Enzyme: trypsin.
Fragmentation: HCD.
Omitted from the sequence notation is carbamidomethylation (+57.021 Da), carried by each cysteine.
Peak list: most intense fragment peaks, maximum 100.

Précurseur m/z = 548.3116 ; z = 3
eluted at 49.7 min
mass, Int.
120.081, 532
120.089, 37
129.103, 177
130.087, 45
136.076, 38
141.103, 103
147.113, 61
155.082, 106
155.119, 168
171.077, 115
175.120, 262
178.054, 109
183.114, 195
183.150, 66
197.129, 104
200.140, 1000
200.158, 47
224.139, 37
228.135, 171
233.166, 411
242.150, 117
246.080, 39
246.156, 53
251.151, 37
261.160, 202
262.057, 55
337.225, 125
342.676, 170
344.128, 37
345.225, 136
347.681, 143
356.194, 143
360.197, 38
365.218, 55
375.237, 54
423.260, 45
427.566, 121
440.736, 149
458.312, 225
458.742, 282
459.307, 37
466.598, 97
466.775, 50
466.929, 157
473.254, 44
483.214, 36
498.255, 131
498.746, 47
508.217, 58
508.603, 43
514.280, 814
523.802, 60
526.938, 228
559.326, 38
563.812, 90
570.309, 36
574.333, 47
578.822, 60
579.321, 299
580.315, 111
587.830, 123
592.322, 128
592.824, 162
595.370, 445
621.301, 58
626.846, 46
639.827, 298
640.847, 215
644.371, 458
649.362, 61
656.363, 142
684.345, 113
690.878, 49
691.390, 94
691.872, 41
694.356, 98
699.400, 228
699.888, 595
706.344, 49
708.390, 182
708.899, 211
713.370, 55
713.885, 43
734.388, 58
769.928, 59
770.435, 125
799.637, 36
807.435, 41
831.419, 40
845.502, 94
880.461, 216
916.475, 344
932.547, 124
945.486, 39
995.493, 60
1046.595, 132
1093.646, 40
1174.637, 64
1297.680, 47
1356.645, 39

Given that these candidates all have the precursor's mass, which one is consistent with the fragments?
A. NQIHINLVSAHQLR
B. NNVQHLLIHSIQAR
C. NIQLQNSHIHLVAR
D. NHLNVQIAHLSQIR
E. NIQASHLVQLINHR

C, which is NIQLQNSHIHLVAR.

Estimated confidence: 0.99
Annotated peaks: 200.140 is a2 | 699.888 is y12-NH3(2+) | 644.371 is y11(2+) | 595.370 is y5 | 579.321 is b5-H2O | 175.120 is y1 | 699.400 is b12(2+) | 458.312 is y4 | 640.847 is b11-H2O(2+) | 708.390 is y12(2+) | 228.135 is b2 | 356.194 is b3 | 345.225 is y3 | 1046.595 is y9 | 932.547 is y8 | 587.830 is y10(2+) | 580.315 is b5-NH3 | 694.356 is b6-NH3 | 845.502 is y7 | 1174.637 is y10 | 523.802 is y9(2+) | 578.822 is y10-H2O(2+) | 246.156 is y2 | 466.775 is y8(2+) | 690.878 is b12-NH3(2+) | 423.260 is y7(2+)